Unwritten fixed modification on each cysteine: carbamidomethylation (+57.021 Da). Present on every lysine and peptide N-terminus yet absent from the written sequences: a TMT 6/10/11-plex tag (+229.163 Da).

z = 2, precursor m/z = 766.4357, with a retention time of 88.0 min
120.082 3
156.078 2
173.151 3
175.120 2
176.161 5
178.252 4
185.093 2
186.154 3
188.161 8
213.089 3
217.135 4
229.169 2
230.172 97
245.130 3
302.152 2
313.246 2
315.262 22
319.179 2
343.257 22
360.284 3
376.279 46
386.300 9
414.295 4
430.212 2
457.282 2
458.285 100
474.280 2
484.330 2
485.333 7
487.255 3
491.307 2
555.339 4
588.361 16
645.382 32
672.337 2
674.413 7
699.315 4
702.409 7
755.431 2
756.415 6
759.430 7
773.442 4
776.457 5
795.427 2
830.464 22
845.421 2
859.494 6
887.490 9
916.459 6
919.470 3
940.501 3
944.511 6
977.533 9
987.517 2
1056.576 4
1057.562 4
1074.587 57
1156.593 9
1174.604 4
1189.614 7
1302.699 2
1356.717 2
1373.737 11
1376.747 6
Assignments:
120.082,immonium F
185.093,int(DP-CO)
213.089,int(DP)
217.135,int(PF-CO)
230.172,cleaved tag
245.130,int(PF)
302.152,int(PFG)
315.262,a1
343.257,b1
376.279,y1
430.212,int(PFGQ)
458.285,b2
474.280,y2-NH3
491.307,y2
555.339,b3
588.361,y3
645.382,y4
674.413,a4
702.409,b4
755.431,y5-H2O
756.415,y5-NH3
759.430,b5
773.442,y5
830.464,y6
859.494,a6
887.490,b6
944.511,b7
977.533,y7
1056.576,y8-H2O
1057.562,y8-NH3
1074.587,y8
1156.593,b9
1189.614,y9
ID: IDPFGQGPDK
Chance of being right: 0.99
Could also be: -
Elemental formula: C64[13C]8H112N14[15N]2O20; Theoretical neutral mass: 1530.8448 Da; Precursor mass error: +7.9 ppm; Explained intensity: 82%; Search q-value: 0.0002; Protein match: Carbon monoxide dehydrogenase (Dhaf_0882, B8FX59); Position in protein: 56-65; Species: Desulfitobacterium hafniense; Stretches of unproven order: none

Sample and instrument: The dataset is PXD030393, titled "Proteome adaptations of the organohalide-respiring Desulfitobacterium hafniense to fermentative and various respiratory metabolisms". The sample material stems from Desulfitobacterium hafniense DCB-2. Sample details: strain: DCB-2; material: cells; extract: OFF-Gel peptide fraction; fraction: 01. Cleavage enzyme: trypsin. The fragmentation method was HCD, and the measurements were made on Orbitrap Fusion Lumos.